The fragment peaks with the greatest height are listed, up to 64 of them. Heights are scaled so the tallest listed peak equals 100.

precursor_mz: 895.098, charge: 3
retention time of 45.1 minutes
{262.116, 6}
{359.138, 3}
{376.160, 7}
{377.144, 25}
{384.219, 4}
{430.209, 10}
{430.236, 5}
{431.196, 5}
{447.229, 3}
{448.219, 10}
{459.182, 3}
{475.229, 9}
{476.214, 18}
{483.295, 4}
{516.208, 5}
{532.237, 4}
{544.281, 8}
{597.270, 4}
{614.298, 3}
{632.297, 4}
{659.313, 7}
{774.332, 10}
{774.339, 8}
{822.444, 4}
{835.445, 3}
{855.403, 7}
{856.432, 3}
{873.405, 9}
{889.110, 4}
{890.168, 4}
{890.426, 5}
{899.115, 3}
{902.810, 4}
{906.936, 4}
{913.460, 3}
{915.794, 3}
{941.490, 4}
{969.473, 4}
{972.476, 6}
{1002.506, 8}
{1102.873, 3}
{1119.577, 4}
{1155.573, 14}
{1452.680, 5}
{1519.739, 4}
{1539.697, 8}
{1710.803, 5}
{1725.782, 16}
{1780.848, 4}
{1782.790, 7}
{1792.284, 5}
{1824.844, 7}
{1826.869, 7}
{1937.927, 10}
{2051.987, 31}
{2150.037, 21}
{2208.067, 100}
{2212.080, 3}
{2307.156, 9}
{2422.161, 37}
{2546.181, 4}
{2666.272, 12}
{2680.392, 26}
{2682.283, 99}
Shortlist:
1. FNN[Deamidated]VGVNLVWSHLDDVVDDNPASR	low
2. FN[Deamidated]NVGVNLVWSHLDDVVDDNPASR	very low
Same sequence; the site is what is uncertain.
From protein: TonB-dependent receptor (CCNA_02910, A0A0H3CBS1)
Protein positions: 885-908
Organism: Caulobacter vibrioides
Precursor neutral mass: 2682.272 Da
Assigned peaks for the first candidate: 262.12 b2, 359.14 b3-H2O, 377.14 b3, 430.24 y4, 448.22 a4, 459.18 b4-NH3, 476.21 b4, 516.21 b5-NH3, 544.28 y5, 614.30 b6-H2O, 632.30 b6, 659.31 y6, 774.34 y7, 855.40 y8-H2O, 873.41 y8, 889.11 p-H2O^3+, 941.49 b9-NH3, 969.47 y17^2+, 972.48 y9, 1452.68 y13, 1539.70 y14, 1725.78 y15, 1824.84 y16, 1937.93 y17, 2051.99 y18, 2208.07 y20, 2307.16 y21, 2422.16 b22

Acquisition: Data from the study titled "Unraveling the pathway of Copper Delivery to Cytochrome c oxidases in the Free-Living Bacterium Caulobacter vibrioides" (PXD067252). organism=Caulobacter vibrioides NA1000. Proteolysis was carried out with trypsin. The instrument was timsTOF Pro.